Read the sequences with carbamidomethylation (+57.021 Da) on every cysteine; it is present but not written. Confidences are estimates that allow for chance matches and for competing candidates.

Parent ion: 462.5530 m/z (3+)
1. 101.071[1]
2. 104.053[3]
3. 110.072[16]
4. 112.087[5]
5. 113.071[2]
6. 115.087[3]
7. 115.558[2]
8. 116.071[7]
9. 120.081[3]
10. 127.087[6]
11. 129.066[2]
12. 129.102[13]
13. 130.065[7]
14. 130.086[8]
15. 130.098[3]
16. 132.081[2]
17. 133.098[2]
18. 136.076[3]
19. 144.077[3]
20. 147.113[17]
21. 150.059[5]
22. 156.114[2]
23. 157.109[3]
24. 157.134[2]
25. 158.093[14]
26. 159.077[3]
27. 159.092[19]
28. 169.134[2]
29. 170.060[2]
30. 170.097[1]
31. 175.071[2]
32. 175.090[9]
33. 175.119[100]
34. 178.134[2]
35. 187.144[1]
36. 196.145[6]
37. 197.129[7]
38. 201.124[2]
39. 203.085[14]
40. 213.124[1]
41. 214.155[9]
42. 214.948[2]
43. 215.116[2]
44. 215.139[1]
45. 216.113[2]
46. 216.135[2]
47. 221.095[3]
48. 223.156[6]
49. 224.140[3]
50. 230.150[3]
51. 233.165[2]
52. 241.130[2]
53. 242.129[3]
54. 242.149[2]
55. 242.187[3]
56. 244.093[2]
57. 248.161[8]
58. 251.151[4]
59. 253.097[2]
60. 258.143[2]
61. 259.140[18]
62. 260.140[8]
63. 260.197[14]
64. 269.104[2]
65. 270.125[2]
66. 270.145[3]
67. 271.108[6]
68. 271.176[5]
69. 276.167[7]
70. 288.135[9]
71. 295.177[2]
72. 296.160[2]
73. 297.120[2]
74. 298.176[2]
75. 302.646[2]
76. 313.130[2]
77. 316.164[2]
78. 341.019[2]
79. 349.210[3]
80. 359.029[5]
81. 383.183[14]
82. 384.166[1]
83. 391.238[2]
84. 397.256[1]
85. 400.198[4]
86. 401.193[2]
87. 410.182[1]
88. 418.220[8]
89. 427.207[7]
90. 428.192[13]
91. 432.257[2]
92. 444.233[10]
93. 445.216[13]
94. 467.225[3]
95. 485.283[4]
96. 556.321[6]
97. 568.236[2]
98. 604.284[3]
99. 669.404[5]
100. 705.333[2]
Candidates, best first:
- HISDDLTHYER: very high, 98%
Formula: C59H88N18O21; Error: +0.0 ppm; Intensity explained: 29%; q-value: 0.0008; Organism: Staphylococcus aureus
Marked peaks: 110.072 is immonium H | 112.087 is immonium R-NH3 | 136.076 is immonium Y | 157.109 is y1-H2O | 158.093 is y1-NH3 | 175.119 is y1 | 223.156 is a2 | 251.151 is b2 | 302.646 is y4 2+ | 467.225 is y3 | 568.236 is b5 | 604.284 is y4 | 705.333 is y5

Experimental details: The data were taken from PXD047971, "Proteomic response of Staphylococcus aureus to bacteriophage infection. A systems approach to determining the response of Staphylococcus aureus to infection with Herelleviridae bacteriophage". Derived from Staphylococcus aureus. Sample conditions: strain: SA191REV (sequence type 239); material: cells; medium: LB. Enzymatic digestion was performed using trypsin. Spectra were acquired on Q Exactive HF.